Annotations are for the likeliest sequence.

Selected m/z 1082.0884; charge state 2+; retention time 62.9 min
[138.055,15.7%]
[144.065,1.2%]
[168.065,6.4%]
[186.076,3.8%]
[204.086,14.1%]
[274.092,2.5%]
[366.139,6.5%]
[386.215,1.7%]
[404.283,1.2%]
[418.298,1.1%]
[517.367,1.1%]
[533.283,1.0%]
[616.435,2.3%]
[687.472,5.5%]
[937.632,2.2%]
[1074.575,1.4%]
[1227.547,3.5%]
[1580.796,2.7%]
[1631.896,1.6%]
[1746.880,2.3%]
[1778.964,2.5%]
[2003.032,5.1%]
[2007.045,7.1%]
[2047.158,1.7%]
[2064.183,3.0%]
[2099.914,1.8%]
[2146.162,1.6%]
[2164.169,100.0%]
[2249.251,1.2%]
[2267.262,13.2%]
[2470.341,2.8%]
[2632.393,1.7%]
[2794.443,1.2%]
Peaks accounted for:
386.22	y4
533.28	y5
418.30	b1
937.63	b3
Peptide: [TMTpro]-LSK[TMTpro]PC[Carbamidomethyl]C[Carbamidomethyl]YIFPGGR
Match probability: 90%
Mods: a TMTpro tag on the N-terminus, a TMTpro tag on K3, carbamidomethylation on C5 and carbamidomethylation on C6 | Chemical formula: C85[13C]14H157N21[15N]4O24S2 | Calculated mass: 2162.1626 Da | Error: -0.2 ppm | Bond coverage: 4 of 12 | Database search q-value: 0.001

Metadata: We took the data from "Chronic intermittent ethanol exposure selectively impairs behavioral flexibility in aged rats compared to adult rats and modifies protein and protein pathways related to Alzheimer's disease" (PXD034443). The specimen is from Rattus norvegicus. Conditions of this sample: material: hippocampus; time: aged (70 weeks old at start); tmt mix: ethanol gavage and water gavage rats; fraction: 24. Proteins were digested with trypsin. Instrument for these spectra: Q Exactive HF.